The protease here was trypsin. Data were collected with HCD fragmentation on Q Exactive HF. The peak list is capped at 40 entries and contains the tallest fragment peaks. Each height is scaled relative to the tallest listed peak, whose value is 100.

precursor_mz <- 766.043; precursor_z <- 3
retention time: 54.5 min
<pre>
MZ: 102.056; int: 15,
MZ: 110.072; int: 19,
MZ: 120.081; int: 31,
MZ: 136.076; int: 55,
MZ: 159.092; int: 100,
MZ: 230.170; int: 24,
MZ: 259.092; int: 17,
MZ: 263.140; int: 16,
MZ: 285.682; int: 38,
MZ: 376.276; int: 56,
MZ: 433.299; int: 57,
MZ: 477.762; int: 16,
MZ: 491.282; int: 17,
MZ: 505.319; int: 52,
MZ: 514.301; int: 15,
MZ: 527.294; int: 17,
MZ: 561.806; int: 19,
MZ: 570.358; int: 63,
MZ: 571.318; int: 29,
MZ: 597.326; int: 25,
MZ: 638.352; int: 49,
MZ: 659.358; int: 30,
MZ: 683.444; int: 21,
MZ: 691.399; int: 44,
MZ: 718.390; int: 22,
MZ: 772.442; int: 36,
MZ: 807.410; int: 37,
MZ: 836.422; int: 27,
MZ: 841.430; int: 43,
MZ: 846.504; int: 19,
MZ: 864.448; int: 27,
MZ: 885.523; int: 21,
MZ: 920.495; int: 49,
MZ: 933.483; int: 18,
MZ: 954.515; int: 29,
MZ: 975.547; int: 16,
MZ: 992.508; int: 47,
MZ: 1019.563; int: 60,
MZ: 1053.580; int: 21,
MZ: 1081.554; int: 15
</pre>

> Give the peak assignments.
y1+ 376.276, y2+ 505.319, y3+ 691.399, y5+ 992.508, b2+ 491.282, b3+ 638.352, b5+ 864.448, imm. E 102.056, imm. F 120.081, imm. Y 136.076, imm. W 159.092, intact tag 230.170

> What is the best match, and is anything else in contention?
(+229.16)-NFFPEYNYDWWEK(+229.16) - high

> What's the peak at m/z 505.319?
At m/z 505.319: y2+, corresponding to the last 2 residues (EK), charge 1+.

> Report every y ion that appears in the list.
y1, y2, y3 and y5.